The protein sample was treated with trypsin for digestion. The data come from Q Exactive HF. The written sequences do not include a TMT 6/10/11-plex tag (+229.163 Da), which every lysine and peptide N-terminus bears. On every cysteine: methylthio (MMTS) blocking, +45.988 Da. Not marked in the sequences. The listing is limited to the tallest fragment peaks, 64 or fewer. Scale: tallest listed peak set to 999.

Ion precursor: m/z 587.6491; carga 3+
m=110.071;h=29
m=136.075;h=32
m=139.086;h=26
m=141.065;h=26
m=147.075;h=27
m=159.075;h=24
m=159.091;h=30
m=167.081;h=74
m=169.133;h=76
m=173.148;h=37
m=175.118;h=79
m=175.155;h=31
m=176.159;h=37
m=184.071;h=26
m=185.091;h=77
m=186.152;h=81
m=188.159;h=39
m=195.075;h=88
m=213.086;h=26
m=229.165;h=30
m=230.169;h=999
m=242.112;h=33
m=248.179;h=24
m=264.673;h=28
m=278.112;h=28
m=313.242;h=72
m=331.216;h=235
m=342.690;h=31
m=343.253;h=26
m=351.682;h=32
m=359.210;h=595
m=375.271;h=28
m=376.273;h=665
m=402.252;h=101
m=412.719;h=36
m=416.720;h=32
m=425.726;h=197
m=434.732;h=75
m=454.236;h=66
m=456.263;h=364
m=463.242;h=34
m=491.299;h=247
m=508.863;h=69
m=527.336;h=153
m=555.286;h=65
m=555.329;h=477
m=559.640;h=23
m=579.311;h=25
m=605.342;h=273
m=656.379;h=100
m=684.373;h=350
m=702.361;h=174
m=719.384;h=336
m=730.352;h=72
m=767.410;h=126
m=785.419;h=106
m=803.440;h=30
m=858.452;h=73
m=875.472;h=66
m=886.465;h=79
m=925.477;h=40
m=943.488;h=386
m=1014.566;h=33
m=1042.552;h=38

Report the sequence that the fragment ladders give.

The precursor m/z of 587.6491 at charge 3+ translates to a neutral mass of 1759.925 Da.

In the y series, reading runs from the C-terminus and begins at water plus a proton (19.018):
y1 376.273: +357.255 = K(+229.16)
y2 491.299: +115.026 = D
y3 605.342: +114.043 = N
y4 719.384: +114.042 = N
y ion 875.472: +156.088 = a gap consistent with R, or G + V
Last y ion to MH+: 885.46 = an unread stretch

b ladder, starting at 1.007 for a proton, read from the N-terminus:
b1 359.210: +358.203 = E with the terminal +229.16
b2 456.263: +97.053 = P
b3 555.329: +99.066 = V
b4 684.373: +129.044 = E
b5 785.419: +101.046 = T
b6 886.465: +101.046 = T
b7 943.488: +57.023 = G
b8 1042.552: +99.064 = V

The matched peptide is EPVETTGVNNDK, calculated mass 1759.936 Da.

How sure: high
Marked peaks:
* 141.065 = TG-H2O internal
* 159.075 = TG internal
* 230.169 = cleaved tag
* 331.216 = a1+
* 351.682 = y4-NH3++
* 359.210 = b1+
* 376.273 = y1+
* 456.263 = b2+
* 491.299 = y2+
* 527.336 = a3+
* 555.329 = b3+
* 605.342 = y3+
* 656.379 = a4+
* 684.373 = b4+
* 702.361 = y4-NH3+
* 719.384 = y4+
* 767.410 = b5-H2O+
* 785.419 = b5+
* 858.452 = y6-NH3+
* 875.472 = y6+
* 886.465 = b6+
* 925.477 = b7-H2O+
* 943.488 = b7+
* 1014.566 = a8+
* 1042.552 = b8+